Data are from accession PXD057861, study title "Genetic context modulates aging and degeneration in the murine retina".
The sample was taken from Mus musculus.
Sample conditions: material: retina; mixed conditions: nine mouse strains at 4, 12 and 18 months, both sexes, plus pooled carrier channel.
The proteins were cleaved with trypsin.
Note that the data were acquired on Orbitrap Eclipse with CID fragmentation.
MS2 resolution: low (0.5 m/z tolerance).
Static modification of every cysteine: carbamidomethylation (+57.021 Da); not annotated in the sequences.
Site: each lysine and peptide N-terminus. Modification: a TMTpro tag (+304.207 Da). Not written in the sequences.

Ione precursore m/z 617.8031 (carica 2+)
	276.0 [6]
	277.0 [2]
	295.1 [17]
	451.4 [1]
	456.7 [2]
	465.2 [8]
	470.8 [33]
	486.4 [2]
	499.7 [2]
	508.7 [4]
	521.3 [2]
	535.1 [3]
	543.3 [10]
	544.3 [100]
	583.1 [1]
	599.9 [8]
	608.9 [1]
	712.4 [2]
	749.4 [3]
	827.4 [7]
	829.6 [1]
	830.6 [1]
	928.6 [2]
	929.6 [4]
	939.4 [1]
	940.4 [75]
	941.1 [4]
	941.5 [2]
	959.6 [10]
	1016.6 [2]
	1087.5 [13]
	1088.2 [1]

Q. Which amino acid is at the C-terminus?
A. E, that is, glutamate.

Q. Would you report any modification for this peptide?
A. No reportable modification.

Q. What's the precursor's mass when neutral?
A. Neutral mass: 1233.592 Da; formula: (m/z − 1.00728) × 2.

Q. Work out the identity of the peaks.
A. 295.1 [y2+ +FE], 712.4 [b3+ +MFE], 827.4 [b4+ +D], 940.4 [b5+ +L], 1087.5 [b6+ +F]

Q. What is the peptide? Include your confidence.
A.
  MFEDLFE, 0.99

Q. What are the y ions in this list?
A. y2.

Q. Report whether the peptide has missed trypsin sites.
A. Zero missed sites.

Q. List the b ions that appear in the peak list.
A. b3, b4, b5 and b6.

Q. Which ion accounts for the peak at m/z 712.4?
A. m/z 712.4 represents b3+, namely the first 3 residues (MFE), charge 1+.